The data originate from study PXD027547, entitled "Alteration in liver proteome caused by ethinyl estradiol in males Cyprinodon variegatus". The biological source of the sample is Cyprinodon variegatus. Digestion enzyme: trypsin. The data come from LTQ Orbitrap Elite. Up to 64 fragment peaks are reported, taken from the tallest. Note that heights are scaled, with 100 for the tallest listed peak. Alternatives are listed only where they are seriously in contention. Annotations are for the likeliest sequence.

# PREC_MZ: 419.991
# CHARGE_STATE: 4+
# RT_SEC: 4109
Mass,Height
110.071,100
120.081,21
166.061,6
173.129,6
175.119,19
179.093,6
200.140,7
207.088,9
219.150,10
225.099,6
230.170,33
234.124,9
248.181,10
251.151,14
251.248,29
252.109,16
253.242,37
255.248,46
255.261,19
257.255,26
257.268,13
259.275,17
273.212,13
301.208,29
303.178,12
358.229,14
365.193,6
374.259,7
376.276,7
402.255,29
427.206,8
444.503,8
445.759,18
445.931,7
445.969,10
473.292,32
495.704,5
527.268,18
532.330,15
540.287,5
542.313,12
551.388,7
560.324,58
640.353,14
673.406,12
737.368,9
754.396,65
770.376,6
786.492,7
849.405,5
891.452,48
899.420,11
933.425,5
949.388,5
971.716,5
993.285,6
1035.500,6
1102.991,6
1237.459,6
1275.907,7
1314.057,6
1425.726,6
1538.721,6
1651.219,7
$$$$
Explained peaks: 175.12: y1 +R; 303.18: y2 +Q; 527.27: y4 +SH; 640.35: y5 +L; 754.40: y6 +N; 891.45: y7 +H; 301.21: b1 +[+229.1629]-A; 402.26: b2 +T; 473.29: b3 +A; 560.32: b4 +S; 673.41: b5 +I; 786.49: b6 +L; 737.37: y6-NH3; 542.31: b4-H2O; 273.21: a1; 374.26: a2; 532.33: a4; 207.09: SH-H2O internal; 225.10: SH internal; 251.15: LH internal; 252.11: HN internal; 365.19: LHN internal; 110.07: imm(H); 230.17: cleaved tag
Proposed peptides:
1. [+229.1629]-ATASILHNLSHQR (0.99)
Elemental formula: C69[13C]4H122N23[15N]O21
Monoisotopic mass: 1675.9321 Da
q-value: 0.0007
Protein match: Junction plakoglobin a (A0A3Q2EG32)
Organism: Cyprinodon variegatus